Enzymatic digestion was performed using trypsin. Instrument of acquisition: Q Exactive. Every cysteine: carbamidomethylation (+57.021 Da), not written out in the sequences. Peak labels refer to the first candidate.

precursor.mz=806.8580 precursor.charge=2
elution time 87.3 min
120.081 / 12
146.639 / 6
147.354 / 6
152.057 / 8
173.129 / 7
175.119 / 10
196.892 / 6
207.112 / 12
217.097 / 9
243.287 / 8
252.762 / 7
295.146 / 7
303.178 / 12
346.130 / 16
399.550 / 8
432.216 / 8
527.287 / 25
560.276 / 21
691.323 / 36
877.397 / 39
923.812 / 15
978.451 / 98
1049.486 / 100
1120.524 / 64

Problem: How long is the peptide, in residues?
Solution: 13 residues in total.

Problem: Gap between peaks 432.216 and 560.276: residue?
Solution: Taking the difference yields 128.060, in agreement with glutamine (Q), residue mass 128.059.

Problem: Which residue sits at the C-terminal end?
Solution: It is arginine (R).

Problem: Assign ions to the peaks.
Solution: y8 (1049.49), y7 (978.45), y9 (1120.52), y6 (877.40), y5 (691.32), y4 (560.28), y2 (303.18), a2 (207.11), F immonium (120.08), y1 (175.12), b2-H2O (217.10), y3 (432.22)

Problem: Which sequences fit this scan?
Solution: {"FSEEAATWMQEQR": "99%"}